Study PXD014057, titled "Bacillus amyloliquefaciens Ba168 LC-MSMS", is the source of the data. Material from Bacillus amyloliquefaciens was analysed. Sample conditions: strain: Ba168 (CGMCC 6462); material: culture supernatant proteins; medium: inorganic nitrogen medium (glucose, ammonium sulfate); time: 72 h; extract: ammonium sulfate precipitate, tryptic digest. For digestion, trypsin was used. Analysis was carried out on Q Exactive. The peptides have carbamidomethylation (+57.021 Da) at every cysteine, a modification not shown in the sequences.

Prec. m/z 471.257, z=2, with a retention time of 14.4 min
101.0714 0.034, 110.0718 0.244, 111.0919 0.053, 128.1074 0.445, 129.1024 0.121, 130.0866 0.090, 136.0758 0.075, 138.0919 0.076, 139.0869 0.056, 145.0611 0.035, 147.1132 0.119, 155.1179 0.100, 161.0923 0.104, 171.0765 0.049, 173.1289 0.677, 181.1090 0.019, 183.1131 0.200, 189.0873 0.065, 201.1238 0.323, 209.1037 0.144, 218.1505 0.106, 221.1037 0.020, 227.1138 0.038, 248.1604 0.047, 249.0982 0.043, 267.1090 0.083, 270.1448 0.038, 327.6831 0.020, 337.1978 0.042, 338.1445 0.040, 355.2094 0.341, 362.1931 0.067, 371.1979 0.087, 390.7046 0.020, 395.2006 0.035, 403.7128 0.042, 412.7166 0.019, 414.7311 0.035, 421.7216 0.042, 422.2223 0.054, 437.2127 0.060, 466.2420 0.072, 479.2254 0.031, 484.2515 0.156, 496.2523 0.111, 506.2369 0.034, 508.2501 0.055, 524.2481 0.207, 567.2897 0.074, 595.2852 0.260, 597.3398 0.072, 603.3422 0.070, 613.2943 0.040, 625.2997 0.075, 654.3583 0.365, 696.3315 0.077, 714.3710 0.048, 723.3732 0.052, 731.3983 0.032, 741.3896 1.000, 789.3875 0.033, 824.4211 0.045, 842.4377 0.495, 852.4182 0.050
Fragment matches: 147.1132 = y1, 218.1505 = y2, 355.2094 = y3, 484.2515 = y4, 597.3398 = y5, 654.3583 = y6, 327.6831 = y6^2, 741.3896 = y7, 371.1979 = y7^2, 842.4377 = y8, 421.7216 = y8^2, 201.1238 = b2, 129.1024 = y1-H2O, 130.0866 = y1-NH3, 337.1978 = y3-H2O, 466.2420 = y4-H2O, 723.3732 = y7-H2O, 362.1931 = y7-H2O^2, 824.4211 = y8-H2O, 412.7166 = y8-H2O^2, 183.1131 = b2-H2O, 270.1448 = b3-H2O, 173.1289 = a2, 145.0611 = int. SG, 161.0923 = int. TS-CO, 171.0765 = int. TS-H2O, 181.1090 = int. HA-CO, 189.0873 = int. TS, 209.1037 = int. HA, 249.0982 = int. EH-H2O, 267.1090 = int. EH, 338.1445 = int. EHA, 437.2127 = int. GLEH, 110.0718 = immonium H
Candidate sequences:
  VTSGLEHAK | very strong, 99%
Calculated mass: 940.4978 Da
Bond coverage: 8 of 8
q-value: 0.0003
Order not fixed by the main ion series: none